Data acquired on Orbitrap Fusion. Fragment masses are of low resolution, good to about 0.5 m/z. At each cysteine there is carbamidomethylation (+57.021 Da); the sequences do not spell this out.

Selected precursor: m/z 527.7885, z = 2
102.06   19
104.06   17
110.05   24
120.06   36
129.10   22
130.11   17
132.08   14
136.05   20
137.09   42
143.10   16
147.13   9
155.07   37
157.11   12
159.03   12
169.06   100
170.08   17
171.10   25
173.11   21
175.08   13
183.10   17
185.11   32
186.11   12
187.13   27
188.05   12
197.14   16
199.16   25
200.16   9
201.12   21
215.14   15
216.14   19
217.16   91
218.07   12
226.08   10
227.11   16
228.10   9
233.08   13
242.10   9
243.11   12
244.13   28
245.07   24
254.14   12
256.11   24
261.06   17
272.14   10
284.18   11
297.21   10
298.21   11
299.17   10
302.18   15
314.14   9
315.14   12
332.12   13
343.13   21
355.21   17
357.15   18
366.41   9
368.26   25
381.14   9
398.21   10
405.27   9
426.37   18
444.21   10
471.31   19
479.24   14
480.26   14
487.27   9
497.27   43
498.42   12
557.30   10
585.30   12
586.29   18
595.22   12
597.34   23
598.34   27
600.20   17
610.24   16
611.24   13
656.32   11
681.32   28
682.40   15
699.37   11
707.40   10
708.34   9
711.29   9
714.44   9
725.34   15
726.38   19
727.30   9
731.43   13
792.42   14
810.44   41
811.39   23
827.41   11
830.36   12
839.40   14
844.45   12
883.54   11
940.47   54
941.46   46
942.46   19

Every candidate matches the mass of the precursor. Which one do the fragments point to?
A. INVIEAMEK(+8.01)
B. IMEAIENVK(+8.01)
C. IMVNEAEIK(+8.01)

Option B. Matched b and y ions: 7 for A, 11 for B and 9 for C.

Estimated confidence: secure
Matched peaks: 104.06 Imm-M, 137.09 y1-H2O, 155.07 y1, 217.16 a2, 227.11 b2-H2O, 245.07 b2, 254.14 y2, 368.26 y3, 479.24 y4-H2O, 497.27 y4, 498.42 y4+i, 681.32 y6, 682.40 y6+i, 792.42 y7-H2O, 810.44 y7, 811.39 y7+i, 941.46 y8, 942.46 y8+i